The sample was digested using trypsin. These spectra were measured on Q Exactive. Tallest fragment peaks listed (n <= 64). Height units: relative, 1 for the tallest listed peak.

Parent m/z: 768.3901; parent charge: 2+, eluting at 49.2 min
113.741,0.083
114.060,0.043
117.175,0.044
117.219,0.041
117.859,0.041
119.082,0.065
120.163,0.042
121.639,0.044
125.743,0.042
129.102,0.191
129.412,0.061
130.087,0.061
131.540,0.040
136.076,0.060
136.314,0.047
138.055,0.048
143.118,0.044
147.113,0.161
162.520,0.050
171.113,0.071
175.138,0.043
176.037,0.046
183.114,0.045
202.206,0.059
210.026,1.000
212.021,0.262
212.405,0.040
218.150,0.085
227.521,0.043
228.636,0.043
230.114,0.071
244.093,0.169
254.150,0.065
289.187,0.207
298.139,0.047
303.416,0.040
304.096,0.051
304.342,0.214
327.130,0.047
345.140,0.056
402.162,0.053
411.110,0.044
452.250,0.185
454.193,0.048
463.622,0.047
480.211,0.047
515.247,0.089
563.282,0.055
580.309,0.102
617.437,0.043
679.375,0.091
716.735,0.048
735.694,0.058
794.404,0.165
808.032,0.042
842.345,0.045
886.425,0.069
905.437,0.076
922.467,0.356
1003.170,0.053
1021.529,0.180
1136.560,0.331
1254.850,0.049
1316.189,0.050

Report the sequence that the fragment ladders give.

The neutral mass calculated from the precursor m/z 768.3901 and charge 2+ is 1534.766 Da.

y ladder (C-terminus first), start = water + proton (19.018):
y1 147.113: +128.095 = K
y2 218.150: +71.037 = A
y3 289.187: +71.037 = A
y4 452.250: +163.063 = Y
y5 580.309: +128.059 = Q
y6 679.375: +99.066 = V
y7 794.404: +115.029 = D
y8 922.467: +128.063 = Q
y9 1021.529: +99.062 = V
y10 1136.560: +115.031 = D
Last y ion to whole peptide (MH+): 399.21 = a gap of unknown composition

b series read N-terminus first; origin at a proton (1.007):
b2 171.113: +170.106 = possibly A + V, or G + L/I (order not shown)
b ion 515.247: +344.134 = a gap of unknown composition

b 171.113 plus y 1136.560 differs from the neutral mass plus two protons by 229.11 = possibly Q + T (order not shown)

These singly charged ions give only part of the sequence: {170.106}{229.11}DVQDVQYAAK.

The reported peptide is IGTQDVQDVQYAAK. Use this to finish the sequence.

The gap of 170.106 is IG, calculated 170.106.
The gap of 229.11 is TQ, calculated 229.106.
Total: 1534.763 Da calculated, 1534.766 Da from the precursor.

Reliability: secure, 99%
Ions assigned: 147.113 = y1 | 218.150 = y2 | 289.187 = y3 | 452.250 = y4 | 580.309 = y5 | 679.375 = y6 | 794.404 = y7 | 922.467 = y8 | 1021.529 = y9 | 1136.560 = y10 | 171.113 = b2 | 515.247 = b5 | 129.102 = y1-H2O | 130.087 = y1-NH3 | 563.282 = y5-NH3 | 905.437 = y8-NH3 | 254.150 = b3-H2O | 143.118 = a2 | 327.130 = int. TQD-H2O | 345.140 = int. TQD | 402.162 = int. GTQD | 136.076 = immonium Y